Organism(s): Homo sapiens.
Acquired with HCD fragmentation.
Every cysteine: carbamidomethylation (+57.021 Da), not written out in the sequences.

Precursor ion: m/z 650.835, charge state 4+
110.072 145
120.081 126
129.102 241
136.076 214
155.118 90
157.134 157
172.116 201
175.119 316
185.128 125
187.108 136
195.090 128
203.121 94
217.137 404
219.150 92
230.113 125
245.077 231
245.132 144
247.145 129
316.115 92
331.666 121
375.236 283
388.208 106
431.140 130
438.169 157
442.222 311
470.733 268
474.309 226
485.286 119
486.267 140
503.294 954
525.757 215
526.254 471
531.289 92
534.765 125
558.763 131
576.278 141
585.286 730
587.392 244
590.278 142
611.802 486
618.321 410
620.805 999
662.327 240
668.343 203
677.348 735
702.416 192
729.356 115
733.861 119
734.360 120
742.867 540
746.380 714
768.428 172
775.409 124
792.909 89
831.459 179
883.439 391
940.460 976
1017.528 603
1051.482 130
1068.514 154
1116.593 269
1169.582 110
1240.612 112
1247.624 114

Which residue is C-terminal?
Arginine, i.e. R.

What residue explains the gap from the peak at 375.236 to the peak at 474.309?
The gap is 99.073, which matches valine (V), residue mass 99.068.

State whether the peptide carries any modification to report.
The answer is no.

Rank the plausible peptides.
{"KVFVLDEADVMIATQGHQDQSIR": "99%"}

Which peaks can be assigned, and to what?
175.119 is y1; 503.294 is y4; 618.321 is y5; 746.380 is y6; 883.439 is y7; 442.222 is y7 2+; 940.460 is y8; 470.733 is y8 2+; 1068.514 is y9; 534.765 is y9 2+; 585.286 is y10 2+; 1240.612 is y11; 620.805 is y11 2+; 677.348 is y12 2+; 742.867 is y13 2+; 375.236 is b3; 474.309 is b4; 587.392 is b5; 702.416 is b6; 831.459 is b7; 1017.528 is b9; 1116.593 is b10; 1247.624 is b11; 485.286 is y4-H2O; 486.267 is y4-NH3; 729.356 is y6-NH3; 525.757 is y9-H2O 2+; 526.254 is y9-NH3 2+; 576.278 is y10-H2O 2+; 611.802 is y11-H2O 2+; 668.343 is y12-H2O 2+; 733.861 is y13-H2O 2+; 734.360 is y13-NH3 2+; 157.134 is int IA-CO; 185.128 is int IA; 195.090 is int GH; 217.137 is int MI-CO; 219.150 is int VF-CO; 230.113 is int TQ; 245.077 is int DE; 245.132 is int MI; 247.145 is int VF; 316.115 is int DEA; 431.140 is int DEAD; 110.072 is H immonium; 120.081 is F immonium

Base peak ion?
m/z 620.805 = y11 2+; the last 11 residues (ATQGHQDQSIR), charge 2+.